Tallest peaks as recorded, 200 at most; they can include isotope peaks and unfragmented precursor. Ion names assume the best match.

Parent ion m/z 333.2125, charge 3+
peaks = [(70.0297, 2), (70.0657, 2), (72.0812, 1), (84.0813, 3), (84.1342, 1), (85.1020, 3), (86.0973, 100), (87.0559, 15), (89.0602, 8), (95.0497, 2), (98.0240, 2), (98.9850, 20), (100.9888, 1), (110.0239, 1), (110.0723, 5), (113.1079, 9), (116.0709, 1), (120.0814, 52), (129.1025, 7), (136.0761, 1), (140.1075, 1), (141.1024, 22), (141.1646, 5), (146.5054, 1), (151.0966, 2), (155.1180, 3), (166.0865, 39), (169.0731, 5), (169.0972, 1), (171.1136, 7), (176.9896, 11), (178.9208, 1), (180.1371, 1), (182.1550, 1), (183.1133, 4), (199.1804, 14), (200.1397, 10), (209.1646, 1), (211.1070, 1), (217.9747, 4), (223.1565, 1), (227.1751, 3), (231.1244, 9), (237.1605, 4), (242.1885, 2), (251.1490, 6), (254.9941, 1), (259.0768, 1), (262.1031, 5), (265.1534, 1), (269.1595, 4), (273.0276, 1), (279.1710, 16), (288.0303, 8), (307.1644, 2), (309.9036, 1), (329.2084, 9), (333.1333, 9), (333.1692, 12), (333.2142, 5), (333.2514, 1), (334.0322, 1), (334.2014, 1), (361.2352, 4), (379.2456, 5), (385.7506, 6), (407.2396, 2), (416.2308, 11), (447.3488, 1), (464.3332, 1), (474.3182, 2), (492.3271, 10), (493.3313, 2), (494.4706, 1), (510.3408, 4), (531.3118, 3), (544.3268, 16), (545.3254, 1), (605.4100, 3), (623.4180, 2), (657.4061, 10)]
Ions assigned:
y1 166.0865
y2 279.1710
y3 416.2308
y4 544.3268
y5 657.4061
y5²⁺ 329.2084
y6²⁺ 385.7506
b2-NH3 211.1070
a1 87.0559
a2 200.1397
precursor³⁺ 333.2142
int LL-CO 199.1804
int HL-CO 223.1565
int LL 227.1751
int LK 242.1885
int HL 251.1490
int LKH 379.2456
int LLKH 492.3271
K-NH3 immonium 84.0813
L/I immonium 86.0973
H immonium 110.0723
F immonium 120.0814
int LLKH isotope 493.3313
y4 isotope 545.3254
Candidate sequences:
* NLLLKHLF	0.99
Chemical formula: C49H80N12O10
Calculated monoisotopic mass: 996.6120 Da
Precursor error: +3.6 ppm
Explained intensity: 61%
Protein's organism: Homo sapiens
Order taken from the database: N1-L2

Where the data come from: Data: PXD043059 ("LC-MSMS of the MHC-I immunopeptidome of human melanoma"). Species sampled: Homo sapiens. Experimental condition: extract: MHC class I immunoprecipitated peptides. A protease was not used on the sample before the peptides were measured. The instrument was orbitrap.